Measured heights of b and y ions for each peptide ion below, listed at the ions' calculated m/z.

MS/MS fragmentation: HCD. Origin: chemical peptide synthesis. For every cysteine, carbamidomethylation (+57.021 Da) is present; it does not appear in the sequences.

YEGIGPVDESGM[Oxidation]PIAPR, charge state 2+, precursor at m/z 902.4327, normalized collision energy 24
m/z 175.119 (400)[y1] m/z 272.172 (7997)[y2] m/z 293.113 (3999)[b2]
m/z 343.209 (7001)[y3] m/z 350.135 (9701)[b3] m/z 456.293 (200)[y4]
m/z 463.219 (3100)[b4] m/z 520.240 (1999)[b5] m/z 553.346 (8300)[y5]
m/z 617.293 (200)[b6] m/z 642.816 (4599)[y12++] m/z 671.327 (8998)[y13++]
m/z 700.381 (600)[y6] m/z 716.361 (1500)[b7] m/z 727.869 (2400)[y14++]
m/z 756.380 (6801)[y15++] m/z 757.403 (2700)[y7] m/z 820.901 (700)[y16++]
m/z 831.388 (800)[b8] m/z 844.435 (3601)[y8] m/z 960.431 (700)[b9]
m/z 973.477 (2400)[y9] m/z 1047.463 (300)[b10] m/z 1088.504 (4899)[y10]
m/z 1104.484 (100)[b11] m/z 1187.573 (600)[y11] m/z 1251.520 (1200)[b12]
m/z 1284.625 (5800)[y12] m/z 1341.647 (9999)[y13] m/z 1454.731 (200)[y14]
m/z 1461.657 (800)[b14] m/z 1511.752 (700)[y15] m/z 1532.694 (900)[b15]

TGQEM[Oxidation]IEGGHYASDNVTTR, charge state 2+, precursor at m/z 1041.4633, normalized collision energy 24
m/z 377.214 (2856)[y3] m/z 563.213 (2142)[b5] m/z 590.326 (9286)[y5]
m/z 676.297 (2856)[b6] m/z 705.353 (2142)[y6] m/z 792.385 (3571)[y7]
m/z 805.340 (4284)[b7] m/z 833.878 (2142)[y15++] m/z 863.422 (5712)[y8]
m/z 898.399 (5000)[y16++] m/z 962.429 (2142)[y17++] m/z 1026.485 (6430)[y9]
m/z 1056.442 (3571)[b10] m/z 1163.544 (2856)[y10] m/z 1219.505 (5000)[b11]
m/z 1220.565 (2856)[y11] m/z 1277.587 (9999)[y12] m/z 1406.630 (7856)[y13]
m/z 1492.601 (5000)[b14] m/z 1519.714 (5000)[y14] m/z 1705.712 (2856)[b16]

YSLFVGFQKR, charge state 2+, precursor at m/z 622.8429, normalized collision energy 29
m/z 175.119 (1000)[y1] m/z 251.103 (2099)[b2] m/z 303.214 (400)[y2]
m/z 318.185 (300)[y5++] m/z 364.187 (1500)[b3] m/z 367.719 (800)[y6++]
m/z 431.272 (500)[y3] m/z 441.253 (2300)[y7++] m/z 497.795 (3200)[y8++]
m/z 511.255 (900)[b4] m/z 541.311 (2500)[y9++] m/z 578.341 (1000)[y4]
m/z 610.324 (100)[b5] m/z 635.362 (9999)[y5] m/z 734.431 (7402)[y6]
m/z 881.499 (6699)[y7] m/z 994.583 (2099)[y8] m/z 1081.615 (1000)[y9]

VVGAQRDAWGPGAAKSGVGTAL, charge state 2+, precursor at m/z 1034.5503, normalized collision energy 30
m/z 604.330 (1000)[y7] m/z 633.323 (1999)[b13++] m/z 726.389 (3999)[b7]
m/z 732.425 (3000)[y8] m/z 776.405 (3999)[b16++] m/z 797.426 (3999)[b8]
m/z 803.462 (1999)[y9] m/z 804.916 (3999)[b17++] m/z 854.450 (3999)[b18++]
m/z 933.484 (1999)[b20++] m/z 935.482 (3000)[y20++] m/z 969.003 (3000)[b21++]
m/z 983.506 (9999)[b9] m/z 985.016 (1000)[y21++] m/z 1028.573 (3000)[y12]
m/z 1040.527 (8998)[b10] m/z 1085.595 (3999)[y13] m/z 1194.601 (1000)[b12]
m/z 1265.639 (5000)[b13] m/z 1271.674 (1000)[y14] m/z 1336.676 (6000)[b14]
m/z 1342.711 (1000)[y15] m/z 1464.771 (3000)[b15]

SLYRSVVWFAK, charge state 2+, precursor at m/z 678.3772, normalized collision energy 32
m/z 147.113 (5200)[y1] m/z 201.123 (700)[b2] m/z 218.150 (6801)[y2]
m/z 353.698 (100)[b6++] m/z 364.187 (200)[b3] m/z 365.218 (4099)[y3]
m/z 403.232 (300)[b7++] m/z 496.272 (1200)[b8++] m/z 520.288 (700)[b4]
m/z 551.298 (2099)[y4] m/z 569.806 (700)[b9++] m/z 578.319 (400)[y9++]
m/z 607.320 (400)[b5] m/z 634.861 (100)[y10++] m/z 650.366 (700)[y5]
m/z 706.388 (1800)[b6] m/z 749.434 (200)[y6] m/z 805.457 (9701)[b7]
m/z 836.466 (500)[y7] m/z 991.536 (9999)[b8] m/z 1138.604 (5497)[b9]
m/z 1155.631 (400)[y9] m/z 1209.641 (3899)[b10]

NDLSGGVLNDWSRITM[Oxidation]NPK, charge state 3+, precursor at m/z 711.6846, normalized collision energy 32
m/z 147.113 (1700)[y1] m/z 230.077 (9999)[b2] m/z 244.166 (5800)[y2]
m/z 343.161 (6000)[b3] m/z 358.208 (900)[y3] m/z 430.193 (1200)[b4]
m/z 505.244 (500)[y4] m/z 574.798 (1000)[y9++] m/z 606.292 (700)[y5]
m/z 689.333 (1200)[y11++] m/z 745.875 (3601)[y12++] m/z 795.409 (1100)[y13++]
m/z 823.920 (1700)[y14++] m/z 852.430 (6601)[y15++] m/z 888.423 (700)[b16++]
m/z 895.946 (9701)[y16++] m/z 952.488 (2300)[y17++] m/z 1148.588 (600)[y9]
m/z 1263.615 (600)[y10]

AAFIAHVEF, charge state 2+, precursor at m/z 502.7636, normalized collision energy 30
m/z 143.081 (6601)[b2] m/z 166.086 (9999)[y1] m/z 290.150 (4099)[b3]
m/z 295.129 (200)[y2] m/z 394.197 (300)[y3] m/z 403.234 (500)[b4]
m/z 431.727 (1800)[y7++] m/z 531.256 (3401)[y4] m/z 602.293 (8398)[y5]
m/z 611.330 (1200)[b6] m/z 710.398 (1400)[b7] m/z 715.377 (6000)[y6]
m/z 839.441 (2199)[b8] m/z 862.446 (6498)[y7] m/z 933.483 (1000)[y8]

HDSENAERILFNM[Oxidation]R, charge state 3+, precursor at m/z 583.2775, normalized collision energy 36
m/z 175.119 (2856)[y1] m/z 235.088 (1142)[b4++] m/z 253.093 (9999)[b2]
m/z 469.168 (857)[b4] m/z 470.199 (1428)[b8++] m/z 526.741 (857)[b9++]
m/z 583.283 (4570)[b10++] m/z 640.332 (571)[y10++] m/z 654.248 (1142)[b6]
m/z 656.818 (1428)[b11++] m/z 696.350 (571)[y5] m/z 704.854 (571)[y11++]
m/z 713.839 (857)[b12++] m/z 748.370 (1999)[y12++] m/z 783.290 (571)[b7]
m/z 805.883 (3713)[y13++] m/z 809.434 (571)[y6]

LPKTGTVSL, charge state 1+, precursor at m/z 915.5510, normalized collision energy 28
m/z 339.239 (1800)[b3] m/z 440.287 (2099)[b4] m/z 497.308 (1100)[b5]
m/z 577.319 (1000)[y6] m/z 598.356 (2500)[b6] m/z 697.424 (9999)[b7]
m/z 705.414 (3701)[y7] m/z 784.456 (2400)[b8] m/z 802.467 (3798)[y8]

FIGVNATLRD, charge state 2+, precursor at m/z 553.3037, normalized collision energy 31
m/z 261.160 (1700)[b2] m/z 290.146 (100)[y2] m/z 318.181 (1300)[b3]
m/z 403.230 (200)[y3] m/z 479.769 (200)[y9++] m/z 504.278 (700)[y4]
m/z 575.315 (800)[y5] m/z 689.358 (3100)[y6] m/z 788.426 (600)[y7]
m/z 845.448 (9999)[y8] m/z 958.532 (400)[y9]

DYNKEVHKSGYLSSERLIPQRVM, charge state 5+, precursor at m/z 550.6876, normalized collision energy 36
m/z 150.058 (1300)[y1] m/z 249.127 (300)[y2] m/z 279.098 (800)[b2]
m/z 315.673 (2300)[y5++] m/z 393.140 (300)[b3] m/z 405.228 (700)[y3]
m/z 478.905 (100)[b12+++] m/z 506.808 (600)[y8++] m/z 507.754 (500)[b8++]
m/z 507.916 (100)[b13+++] m/z 521.235 (200)[b4] m/z 533.286 (1300)[y4]
m/z 550.299 (500)[y14+++] m/z 551.270 (1000)[b9++] m/z 571.329 (700)[y9++]
m/z 579.310 (100)[y15+++] m/z 579.781 (300)[b10++] m/z 614.845 (3899)[y10++]
m/z 630.339 (4099)[y5] m/z 631.974 (1600)[b16+++] m/z 650.278 (400)[b5]
m/z 658.361 (9999)[y11++] m/z 661.312 (1100)[b11++] m/z 667.695 (100)[y17+++]
m/z 669.669 (600)[b17+++] m/z 707.364 (200)[b18+++] m/z 714.903 (900)[y12++]
m/z 717.854 (200)[b12++] m/z 743.423 (200)[y6] m/z 749.346 (300)[b6]
m/z 856.507 (200)[y7] m/z 868.462 (300)[y15++] m/z 886.405 (300)[b7]
m/z 932.509 (100)[y16++]